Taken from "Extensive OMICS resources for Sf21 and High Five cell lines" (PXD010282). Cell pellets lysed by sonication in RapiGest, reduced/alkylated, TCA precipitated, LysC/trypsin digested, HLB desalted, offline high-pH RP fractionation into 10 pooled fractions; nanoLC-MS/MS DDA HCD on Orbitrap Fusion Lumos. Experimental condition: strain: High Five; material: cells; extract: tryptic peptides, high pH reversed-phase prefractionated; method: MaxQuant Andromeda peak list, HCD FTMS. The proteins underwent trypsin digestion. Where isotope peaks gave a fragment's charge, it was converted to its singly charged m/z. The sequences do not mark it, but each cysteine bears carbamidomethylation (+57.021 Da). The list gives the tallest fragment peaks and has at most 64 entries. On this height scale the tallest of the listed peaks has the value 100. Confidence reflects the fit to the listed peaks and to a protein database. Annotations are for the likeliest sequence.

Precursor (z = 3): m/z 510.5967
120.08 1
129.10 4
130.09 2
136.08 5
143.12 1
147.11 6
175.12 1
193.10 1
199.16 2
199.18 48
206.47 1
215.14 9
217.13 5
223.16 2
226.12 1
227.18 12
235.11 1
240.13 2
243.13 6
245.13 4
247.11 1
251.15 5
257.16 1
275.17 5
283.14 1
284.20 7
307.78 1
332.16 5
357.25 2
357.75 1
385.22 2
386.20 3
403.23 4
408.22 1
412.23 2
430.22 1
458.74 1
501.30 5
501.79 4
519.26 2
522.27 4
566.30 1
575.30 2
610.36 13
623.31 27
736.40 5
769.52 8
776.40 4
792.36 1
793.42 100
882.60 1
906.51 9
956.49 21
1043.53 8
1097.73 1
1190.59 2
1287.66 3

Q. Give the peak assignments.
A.
147.11: y1 +K
275.17: y3 +AG
412.23: y4 +H
575.30: y5 +Y
956.49: y9
1043.53: y10 +S
522.27: y10++
1190.59: y11 +F
1287.66: y12 +P
243.13: b2 +LE
129.10: y1-H2O
130.09: y1-NH3
257.16: y3-H2O
215.14: a2
120.08: F immonium
136.08: Y immonium

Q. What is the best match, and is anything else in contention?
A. LEPFSPGQVYHAGK
Confidence: high

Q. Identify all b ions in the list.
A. b2.

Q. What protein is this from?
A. Trafficking protein particle complex subunit 10 (LOC118278177, A0A9R0DH77, Spodoptera frugiperda), residues 1144 to 1157 (other genes whose proteins hold it: 2).